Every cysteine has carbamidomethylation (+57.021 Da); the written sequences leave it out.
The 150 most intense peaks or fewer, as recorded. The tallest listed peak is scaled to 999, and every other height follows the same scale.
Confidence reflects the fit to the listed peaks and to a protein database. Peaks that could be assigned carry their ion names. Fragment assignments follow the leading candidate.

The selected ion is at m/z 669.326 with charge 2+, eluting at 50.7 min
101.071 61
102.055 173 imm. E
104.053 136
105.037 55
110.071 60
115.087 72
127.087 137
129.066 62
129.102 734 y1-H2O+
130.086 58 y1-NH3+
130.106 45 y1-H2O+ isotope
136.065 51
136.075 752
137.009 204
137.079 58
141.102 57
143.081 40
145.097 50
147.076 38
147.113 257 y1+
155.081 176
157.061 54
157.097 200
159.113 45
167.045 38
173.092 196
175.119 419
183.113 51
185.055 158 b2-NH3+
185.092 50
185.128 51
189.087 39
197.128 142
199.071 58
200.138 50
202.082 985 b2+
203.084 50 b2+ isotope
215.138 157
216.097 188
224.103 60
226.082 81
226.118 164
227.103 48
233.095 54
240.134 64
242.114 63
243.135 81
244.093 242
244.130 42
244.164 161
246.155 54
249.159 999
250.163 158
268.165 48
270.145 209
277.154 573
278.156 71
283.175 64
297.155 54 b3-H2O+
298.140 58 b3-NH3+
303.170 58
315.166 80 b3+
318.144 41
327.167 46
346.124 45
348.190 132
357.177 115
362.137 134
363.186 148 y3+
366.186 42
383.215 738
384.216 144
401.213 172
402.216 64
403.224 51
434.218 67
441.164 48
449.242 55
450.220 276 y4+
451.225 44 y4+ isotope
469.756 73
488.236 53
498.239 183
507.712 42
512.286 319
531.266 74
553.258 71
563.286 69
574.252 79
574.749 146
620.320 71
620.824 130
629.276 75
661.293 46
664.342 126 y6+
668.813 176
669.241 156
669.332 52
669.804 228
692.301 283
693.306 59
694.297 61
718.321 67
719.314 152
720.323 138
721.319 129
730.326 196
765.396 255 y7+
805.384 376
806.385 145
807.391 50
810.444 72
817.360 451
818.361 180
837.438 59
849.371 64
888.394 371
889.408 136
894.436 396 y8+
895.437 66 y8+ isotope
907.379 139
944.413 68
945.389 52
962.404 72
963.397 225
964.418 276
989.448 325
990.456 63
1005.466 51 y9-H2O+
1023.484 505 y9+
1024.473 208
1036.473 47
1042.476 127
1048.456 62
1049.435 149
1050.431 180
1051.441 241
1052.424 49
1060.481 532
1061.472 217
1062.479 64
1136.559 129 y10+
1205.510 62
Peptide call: SNIEETTISSQ[Deamidated]K (0.98)
Modifications: deamidation on Q11
Monoisotopic mass: 1336.6358 Da
Explained intensity: 21%
Cleavages seen: 8 of 11
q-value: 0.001
Species: Macaca mulatta
Precursor neutral mass: 1336.637 Da

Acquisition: Species in the dataset: Macaca mulatta and Rattus norvegicus. The sample: material: dorsolateral prefrontal cortex; time: 15.5 years of age; age group: young; extract: heat-stable fraction, total lysate (unenriched). The digestion used trypsin. Acquired on Q Exactive.